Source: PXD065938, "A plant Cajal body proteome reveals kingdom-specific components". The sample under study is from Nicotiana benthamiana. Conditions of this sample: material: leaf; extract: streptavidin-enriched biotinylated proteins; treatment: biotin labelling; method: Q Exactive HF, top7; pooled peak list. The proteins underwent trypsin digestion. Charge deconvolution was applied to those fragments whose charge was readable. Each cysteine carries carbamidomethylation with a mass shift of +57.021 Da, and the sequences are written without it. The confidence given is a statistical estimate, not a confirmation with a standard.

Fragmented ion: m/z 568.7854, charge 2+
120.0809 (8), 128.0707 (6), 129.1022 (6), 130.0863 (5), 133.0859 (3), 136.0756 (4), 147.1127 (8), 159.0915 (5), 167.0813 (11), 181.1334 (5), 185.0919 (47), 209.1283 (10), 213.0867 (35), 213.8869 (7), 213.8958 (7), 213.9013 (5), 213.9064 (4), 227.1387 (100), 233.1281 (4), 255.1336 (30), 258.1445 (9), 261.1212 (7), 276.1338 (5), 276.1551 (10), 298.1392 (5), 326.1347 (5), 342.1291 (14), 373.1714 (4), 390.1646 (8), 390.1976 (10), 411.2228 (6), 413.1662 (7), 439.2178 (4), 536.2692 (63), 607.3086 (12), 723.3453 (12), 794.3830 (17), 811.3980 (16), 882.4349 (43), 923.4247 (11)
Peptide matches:
- [Delta:H(2)C(2)]-EVAGFAPYEK, highly likely, 90%
Modifications: an acetaldehyde adduct on the N-terminus
Theoretical neutral mass: 1135.5550 Da
Backbone bonds with an ion: 7 of 9
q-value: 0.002
Stretches of unproven order: E1-V2, G4-F5
Fragment matches: 120.0809 imm F, 128.0707 a(1), 129.1022 y(1)-H2O, 130.0863 y(1)-NH3, 136.0756 imm Y, 147.1127 y(1), 227.1387 a(2), 233.1281 int(PY-CO), 255.1336 b(2), 258.1445 y(2)-H2O, 261.1212 int(PY), 276.1338 int(AGF), 276.1551 y(2), 390.1646 int(PYE), 439.2178 y(3), 536.2692 y(4), 607.3086 y(5), 811.3980 y(7), 882.4349 y(8)